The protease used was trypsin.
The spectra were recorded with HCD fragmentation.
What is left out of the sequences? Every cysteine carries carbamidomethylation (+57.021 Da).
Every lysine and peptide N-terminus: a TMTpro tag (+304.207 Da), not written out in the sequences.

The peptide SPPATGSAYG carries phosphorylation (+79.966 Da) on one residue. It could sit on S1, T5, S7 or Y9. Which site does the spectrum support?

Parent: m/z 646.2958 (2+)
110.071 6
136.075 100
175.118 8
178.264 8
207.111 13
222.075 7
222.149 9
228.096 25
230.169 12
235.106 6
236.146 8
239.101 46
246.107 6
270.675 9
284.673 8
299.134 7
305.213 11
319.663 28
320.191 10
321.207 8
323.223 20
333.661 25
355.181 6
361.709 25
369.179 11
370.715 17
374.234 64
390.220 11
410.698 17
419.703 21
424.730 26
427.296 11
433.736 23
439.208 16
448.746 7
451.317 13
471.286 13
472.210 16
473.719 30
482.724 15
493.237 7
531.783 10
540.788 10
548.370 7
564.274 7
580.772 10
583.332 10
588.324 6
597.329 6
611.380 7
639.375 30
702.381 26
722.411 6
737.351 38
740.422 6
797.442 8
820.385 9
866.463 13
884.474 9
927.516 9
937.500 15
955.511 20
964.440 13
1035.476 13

Compatible with b1+ at 472.210 and b4+ at 737.351: S1. Not compatible: T5. S1, not S7, is consistent with b1+ at 472.210, b4+ at 737.351 and y9+ at 820.385. Localization to S1 is in line with y2+ at 239.101, b1+ at 472.210 and b4+ at 737.351; localization to Y9 is not. Position of the modification: S1. Written out: S(+79.97)PPATGSAYG.

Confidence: secure
Marked peaks:
y2+ +YG 239.101
y9+ 820.385
b1+ +S(+79.97) 472.210
b4+ +PPA 737.351
b2-H3PO4+ 471.286
b4-H3PO4+ 639.375
b5-H3PO4+ 740.422
b6-H3PO4+ 797.442
b7-H3PO4+ 884.474
b7-H2O+ 964.440
b8-H3PO4+ 955.511
b8-H2O+ 1035.476
int(TGS-H2O) 228.096
int(TGS) 246.107
immonium Y 136.075
intact tag 305.213